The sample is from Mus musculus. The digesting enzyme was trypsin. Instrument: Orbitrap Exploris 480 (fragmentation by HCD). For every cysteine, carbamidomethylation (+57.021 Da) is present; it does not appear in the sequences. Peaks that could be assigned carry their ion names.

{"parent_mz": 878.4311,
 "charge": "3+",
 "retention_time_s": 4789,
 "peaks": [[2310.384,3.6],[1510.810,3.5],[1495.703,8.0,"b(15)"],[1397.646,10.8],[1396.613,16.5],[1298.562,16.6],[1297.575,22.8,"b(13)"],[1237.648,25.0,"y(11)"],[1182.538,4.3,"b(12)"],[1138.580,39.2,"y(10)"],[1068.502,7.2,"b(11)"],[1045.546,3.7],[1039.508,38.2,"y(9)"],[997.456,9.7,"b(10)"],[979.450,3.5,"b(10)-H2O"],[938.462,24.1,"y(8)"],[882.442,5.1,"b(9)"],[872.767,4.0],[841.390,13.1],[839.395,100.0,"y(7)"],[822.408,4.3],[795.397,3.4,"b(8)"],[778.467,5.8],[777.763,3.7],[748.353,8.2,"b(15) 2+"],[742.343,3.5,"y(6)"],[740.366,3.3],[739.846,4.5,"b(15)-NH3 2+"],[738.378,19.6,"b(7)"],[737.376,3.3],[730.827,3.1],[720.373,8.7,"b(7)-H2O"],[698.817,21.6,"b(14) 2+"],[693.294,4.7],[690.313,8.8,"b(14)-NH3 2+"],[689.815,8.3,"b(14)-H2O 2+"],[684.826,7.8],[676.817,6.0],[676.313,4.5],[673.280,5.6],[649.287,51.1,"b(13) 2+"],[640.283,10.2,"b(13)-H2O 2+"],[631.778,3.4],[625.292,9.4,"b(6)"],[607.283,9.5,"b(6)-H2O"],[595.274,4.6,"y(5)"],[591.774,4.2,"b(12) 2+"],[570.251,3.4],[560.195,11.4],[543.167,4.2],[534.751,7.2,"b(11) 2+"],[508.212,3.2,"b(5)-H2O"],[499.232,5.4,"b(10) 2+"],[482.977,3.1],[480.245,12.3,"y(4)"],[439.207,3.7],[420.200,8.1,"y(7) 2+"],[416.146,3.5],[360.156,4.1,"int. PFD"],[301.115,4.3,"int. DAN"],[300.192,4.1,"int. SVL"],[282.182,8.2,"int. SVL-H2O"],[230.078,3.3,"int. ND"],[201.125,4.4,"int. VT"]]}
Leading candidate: ETAHSVLGSDANDVVVTVPFDFGEK
Reliability: 0.99
Calculated mass: 2632.2657 Da
Precursor error: +2.2 ppm
Intensity explained: 77%
Cleavages seen: 16 of 24
Order taken from the database: E1-V6, F22-K25